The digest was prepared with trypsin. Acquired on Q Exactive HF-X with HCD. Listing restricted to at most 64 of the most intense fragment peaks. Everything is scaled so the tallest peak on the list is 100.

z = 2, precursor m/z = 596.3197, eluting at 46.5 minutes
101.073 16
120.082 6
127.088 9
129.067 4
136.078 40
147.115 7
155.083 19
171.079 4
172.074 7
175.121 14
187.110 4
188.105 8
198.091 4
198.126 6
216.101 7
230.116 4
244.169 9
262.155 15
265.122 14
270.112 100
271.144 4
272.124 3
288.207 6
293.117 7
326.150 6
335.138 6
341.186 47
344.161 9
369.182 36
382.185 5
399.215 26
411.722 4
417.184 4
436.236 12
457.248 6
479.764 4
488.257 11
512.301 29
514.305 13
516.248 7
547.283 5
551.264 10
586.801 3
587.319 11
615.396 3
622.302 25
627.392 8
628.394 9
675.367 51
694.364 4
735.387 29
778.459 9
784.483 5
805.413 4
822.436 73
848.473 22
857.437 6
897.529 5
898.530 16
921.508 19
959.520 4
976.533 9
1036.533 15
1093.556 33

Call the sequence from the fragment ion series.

The precursor sits at m/z 596.3197 with charge 2+, so the neutral mass is 1190.625 Da.

y series, read from the C-terminus, starting from water plus a proton (19.018):
y1 175.121: +156.103 = R
y3 436.236: +261.115 = a gap that fits F + N (order open)
y4 551.264: +115.028 = D
y5 622.302: +71.038 = A
y6 735.387: +113.085 = L/I
y7 848.473: +113.086 = L/I
y8 976.533: +128.060 = Q
From the end of the y ladder to the whole peptide (MH+): 215.10 = a gap that fits N + T, or Q + S (order open)

From the N-terminus, the b series, with one proton (1.007) as its origin:
b2 216.101: +215.094 = a gap that fits N + T, or Q + S (order open)
b3 344.161: +128.060 = Q
b4 457.248: +113.087 = L/I

Putting the steps together: (215.094 Da)QLLAD(261.115 Da)R. This is not a full sequence. Any L could be I.

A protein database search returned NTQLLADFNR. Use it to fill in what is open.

The gap of 215.094 is NT, calculated 215.091.
The gap of 261.115 is FN, calculated 261.111.
Calculated mass 1190.604 Da; observed 1190.625 Da.

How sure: 0.99
Annotated peaks:
735.387: y(6)
622.302: y(5)
848.473: y(7)
101.073: imm. Q
175.121: y(1)
436.236: y(3)
551.264: y(4)
976.533: y(8)
344.161: b(3)
188.105: a(2)
216.101: b(2)
120.082: imm. F
326.150: b(3)-H2O
457.248: b(4)
198.091: b(2)-H2O
479.764: y(8)-H2O++